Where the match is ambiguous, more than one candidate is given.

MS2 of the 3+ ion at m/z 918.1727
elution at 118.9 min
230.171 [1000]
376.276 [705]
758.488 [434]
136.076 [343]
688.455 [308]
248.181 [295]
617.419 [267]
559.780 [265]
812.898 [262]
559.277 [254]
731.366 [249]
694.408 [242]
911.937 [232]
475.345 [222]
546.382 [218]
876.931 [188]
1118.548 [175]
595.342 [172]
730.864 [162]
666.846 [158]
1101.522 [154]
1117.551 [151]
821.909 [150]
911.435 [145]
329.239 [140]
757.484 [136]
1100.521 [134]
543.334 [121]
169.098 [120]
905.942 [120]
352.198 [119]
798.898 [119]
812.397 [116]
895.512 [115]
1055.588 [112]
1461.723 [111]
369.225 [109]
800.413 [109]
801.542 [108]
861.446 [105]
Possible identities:
1) (tmt)-VWSRDEDITEYQSILAAAVK(tmt) - firm
Formula: C118[13C]8H200N28[15N]2O38; Error: +4.1 ppm; Bonds covered: 10 of 19; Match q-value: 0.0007; Protein: Glutathione S-transferase kappa 1 (Gstk1, Q9DCM2); Taxon: Mus musculus; Neutral mass: 2751.496 Da; Stretches of unproven order: W2-D7, I8-E10, Q12-I14
Fragment ions: 376.276 y1, 475.345 y2, 546.382 y3, 617.419 y4, 688.455 y5, 801.542 y6, 329.239 b1, 1117.551 b7, 559.277 b7 2+, 730.864 b10 2+, 812.397 b11 2+, 1100.521 b7-NH3, 911.435 b13-NH3 2+, 136.076 imm. Y, 230.171 whole tag, 559.780 b7 2+ isotope, 731.366 b10 2+ isotope, 911.937 b13-NH3 2+ isotope, 1101.522 b7-NH3 isotope, 1118.548 b7 isotope

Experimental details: Organism: Mus musculus. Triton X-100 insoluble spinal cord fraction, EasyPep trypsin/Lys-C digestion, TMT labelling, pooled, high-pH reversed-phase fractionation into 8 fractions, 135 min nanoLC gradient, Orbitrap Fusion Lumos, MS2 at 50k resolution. Conditions of this sample: material: spinal cord, Triton X-100 insoluble fraction; extract: 0.5% Triton X-100 insoluble fraction. Digestion protease: trypsin. For these measurements the instrument was Orbitrap Fusion Lumos.